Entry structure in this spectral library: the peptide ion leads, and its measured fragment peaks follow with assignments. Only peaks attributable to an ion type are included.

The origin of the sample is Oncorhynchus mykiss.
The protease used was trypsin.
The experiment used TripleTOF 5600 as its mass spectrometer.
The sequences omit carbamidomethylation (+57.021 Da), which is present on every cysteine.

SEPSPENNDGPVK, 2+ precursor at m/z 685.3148
• pic 969.472 / 100 [y9]
• pic 1153.551 / 56 [y11]
• pic 577.274 / 50 [y11^2+]
• pic 485.237 / 40 [y9^2+]
• pic 743.377 / 24 [y7]
• pic 400.253 / 22 [y4]
• pic 1056.480 / 22 [y10]
• pic 1136.524 / 9 [y11-NH3]
• pic 217.082 / 7 [b2]
• pic 629.325 / 7 [y6]
• pic 724.277 / 7 [b7-NH3]
• pic 254.150 / 4 [internal GPV]
P(correct): 0.99

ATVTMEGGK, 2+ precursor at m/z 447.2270
• pic 622.285 / 100 [y6]
• pic 721.357 / 74 [y7]
• pic 521.241 / 17 [y5]
• pic 390.204 / 10 [y4]
• pic 254.154 / 10 [b3-H2O]
• pic 822.401 / 8 [y8]
• pic 893.442 / 5 [parent]
P(correct): 0.90

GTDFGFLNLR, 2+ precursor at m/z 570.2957
• pic 719.416 / 100 [y6]
• pic 866.493 / 44 [y7]
• pic 981.525 / 39 [y8]
• pic 662.404 / 19 [y5]
• pic 515.325 / 19 [y4]
• pic 256.092 / 14 [b3-H2O]
• pic 274.105 / 13 [b3]
• pic 402.239 / 10 [y3]
• pic 702.392 / 6 [y6-NH3]
• pic 385.225 / 6 [y3-NH3]
P(correct): 0.99

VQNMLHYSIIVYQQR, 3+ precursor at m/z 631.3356
• pic 693.374 / 100 [y5]
• pic 594.295 / 47 [y4]
• pic 1006.574 / 41 [y8]
• pic 806.466 / 40 [y6]
• pic 228.135 / 30 [b2]
• pic 1068.530 / 30 [b9-H2O]
• pic 1086.564 / 25 [b9]
• pic 342.183 / 20 [b3]
• pic 359.178 / 15 [internal NML]
• pic 824.432 / 15 [y13-NH3^2+]
• pic 1199.631 / 15 [b10]
• pic 1306.700 / 10 [y10]
P(correct): 0.99

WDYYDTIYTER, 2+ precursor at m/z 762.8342
• pic 1060.493 / 100 [y8]
• pic 1223.558 / 85 [y9]
• pic 897.437 / 80 [y7]
• pic 1338.595 / 55 [y10]
• pic 782.408 / 48 [y6]
• pic 302.116 / 45 [b2]
• pic 568.275 / 39 [y4]
• pic 681.355 / 33 [y5]
• pic 405.207 / 16 [y3]
• pic 551.253 / 10 [y4-NH3]
• pic 465.178 / 10 [b3]
• pic 274.115 / 10 [a2]
• pic 1043.475 / 9 [y8-NH3]
• pic 304.159 / 9 [y2]
• pic 1205.538 / 9 [y9-H2O]
• pic 388.188 / 7 [y3-NH3]
• pic 1042.491 / 5 [y8-H2O]
• pic 1320.594 / 5 [y10-H2O]
P(correct): 0.99